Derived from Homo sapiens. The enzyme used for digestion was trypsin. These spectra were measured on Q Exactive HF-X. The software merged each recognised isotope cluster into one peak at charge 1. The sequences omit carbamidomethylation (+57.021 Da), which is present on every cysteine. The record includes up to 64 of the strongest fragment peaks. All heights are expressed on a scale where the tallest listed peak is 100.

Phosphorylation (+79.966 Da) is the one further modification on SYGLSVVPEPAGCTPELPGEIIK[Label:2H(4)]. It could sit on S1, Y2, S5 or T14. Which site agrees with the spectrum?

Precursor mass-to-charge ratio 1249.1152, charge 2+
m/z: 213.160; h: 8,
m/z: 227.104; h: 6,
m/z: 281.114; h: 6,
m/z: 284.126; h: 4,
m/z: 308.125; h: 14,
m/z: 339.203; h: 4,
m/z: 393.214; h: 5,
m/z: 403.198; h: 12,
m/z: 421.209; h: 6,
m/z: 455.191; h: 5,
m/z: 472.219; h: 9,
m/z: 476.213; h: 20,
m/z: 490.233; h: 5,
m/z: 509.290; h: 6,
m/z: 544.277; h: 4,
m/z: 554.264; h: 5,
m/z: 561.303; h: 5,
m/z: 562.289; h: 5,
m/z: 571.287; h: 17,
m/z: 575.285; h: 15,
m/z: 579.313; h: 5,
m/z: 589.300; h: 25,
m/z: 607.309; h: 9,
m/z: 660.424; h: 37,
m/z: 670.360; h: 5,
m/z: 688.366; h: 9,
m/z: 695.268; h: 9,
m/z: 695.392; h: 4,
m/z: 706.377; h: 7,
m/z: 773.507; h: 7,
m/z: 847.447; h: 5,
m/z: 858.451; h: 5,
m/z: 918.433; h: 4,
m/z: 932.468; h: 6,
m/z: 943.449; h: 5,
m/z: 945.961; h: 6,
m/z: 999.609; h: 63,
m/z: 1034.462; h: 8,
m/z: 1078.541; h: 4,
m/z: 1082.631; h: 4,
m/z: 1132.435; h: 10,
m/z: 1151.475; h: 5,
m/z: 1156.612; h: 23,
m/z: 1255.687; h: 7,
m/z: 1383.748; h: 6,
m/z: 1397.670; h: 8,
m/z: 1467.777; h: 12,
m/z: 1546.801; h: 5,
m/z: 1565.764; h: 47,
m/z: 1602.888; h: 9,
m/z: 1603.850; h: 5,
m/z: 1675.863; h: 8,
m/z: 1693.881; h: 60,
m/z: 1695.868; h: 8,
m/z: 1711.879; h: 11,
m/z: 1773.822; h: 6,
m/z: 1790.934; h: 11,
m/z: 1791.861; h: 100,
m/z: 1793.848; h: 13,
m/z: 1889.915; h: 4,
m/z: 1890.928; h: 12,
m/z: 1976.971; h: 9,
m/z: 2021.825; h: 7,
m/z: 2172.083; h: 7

T14 bears the modification, and the peptide is SYGLSVVPEPAGCT[Phospho]PELPGEIIK[Label:2H(4)]. T14 fits y14 at 1565.764, y16 at 1791.861 and y17 at 1890.928; the alternative, S5, fails to. It is T14, and not Y2, that fits b3 at 308.125, y14 at 1565.764 and y16 at 1791.861. On the basis of b3 at 308.125, y14 at 1565.764 and y16 at 1791.861, the site that fits is T14, not S1.

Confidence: secure, 99%
Fragment matches:
227.104	internal PE
284.126	internal PGE
308.125	b3
393.214	a4
403.198	b4-H2O
421.209	b4
490.233	b5-H2O
579.313	a6
589.300	b6-H2O
607.309	b6
660.424	y6
688.366	b7-H2O
706.377	b7
773.507	y7
847.447	y16-H3PO4 2+
932.468	b9
945.961	y17 2+
999.609	y9
1082.631	y10-H3PO4
1156.612	y22-H3PO4 2+
1397.670	y12
1467.777	y14-H3PO4
1565.764	y14
1693.881	y16-H3PO4
1791.861	y16
1890.928	y17
2172.083	y20-H2O